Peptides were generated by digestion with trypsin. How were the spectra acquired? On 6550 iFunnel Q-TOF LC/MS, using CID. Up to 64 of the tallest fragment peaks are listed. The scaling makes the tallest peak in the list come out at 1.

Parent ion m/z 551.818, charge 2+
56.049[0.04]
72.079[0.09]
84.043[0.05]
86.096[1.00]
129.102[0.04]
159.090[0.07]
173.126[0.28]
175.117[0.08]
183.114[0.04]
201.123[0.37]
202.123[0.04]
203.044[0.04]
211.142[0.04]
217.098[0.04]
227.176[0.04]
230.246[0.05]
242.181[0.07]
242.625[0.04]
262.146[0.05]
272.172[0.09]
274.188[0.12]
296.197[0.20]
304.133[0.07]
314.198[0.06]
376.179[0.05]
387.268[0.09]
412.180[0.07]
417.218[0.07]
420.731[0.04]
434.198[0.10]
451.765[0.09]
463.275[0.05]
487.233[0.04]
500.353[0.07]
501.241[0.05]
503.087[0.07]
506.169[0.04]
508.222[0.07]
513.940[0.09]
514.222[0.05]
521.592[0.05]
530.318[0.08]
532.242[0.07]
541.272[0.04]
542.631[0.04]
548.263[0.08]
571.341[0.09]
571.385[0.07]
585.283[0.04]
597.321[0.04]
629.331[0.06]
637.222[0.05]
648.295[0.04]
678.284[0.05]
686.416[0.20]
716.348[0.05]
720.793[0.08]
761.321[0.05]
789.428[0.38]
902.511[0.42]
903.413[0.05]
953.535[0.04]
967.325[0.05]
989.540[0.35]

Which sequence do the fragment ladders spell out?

A precursor at m/z 551.818 with charge 2+ means a neutral mass of 1101.621 Da.

The y series is read from the C-terminus and starts from water plus a proton (19.018):
y1 175.117: +156.099 = R
y2 274.188: +99.071 = V
y3 387.268: +113.080 = L/I
y4 500.353: +113.085 = L/I
y5 571.385: +71.032 = A
y6 686.416: +115.031 = D
y7 789.428: +103.012 = C
y8 902.511: +113.083 = L/I
y9 989.540: +87.029 = S
Step from the last y ion to MH+: 113.09 = L/I

Here is the b series, read from the N-terminus and starting from a proton (1.007):
b2 201.123: +200.116 = tentatively L/I + S, or T + V, order unknown
b ion 417.218: +216.095 = an open gap
b ion 532.242: +115.024 = D

ISLCDALIVR is the matched peptide, and its calculated mass is 1101.622 Da. The ladders do not distinguish L from I.

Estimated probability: 99%
Annotated peaks:
m/z 175.117: y1
m/z 274.188: y2
m/z 387.268: y3
m/z 500.353: y4
m/z 571.385: y5
m/z 686.416: y6
m/z 789.428: y7
m/z 902.511: y8
m/z 451.765: y8²⁺
m/z 989.540: y9
m/z 201.123: b2
m/z 417.218: b4
m/z 532.242: b5
m/z 183.114: b2-H2O
m/z 296.197: b3-H2O
m/z 173.126: a2
m/z 217.098: LC internal
m/z 227.176: LI internal
m/z 304.133: SLC internal
m/z 72.079: V immonium
m/z 86.096: L/I immonium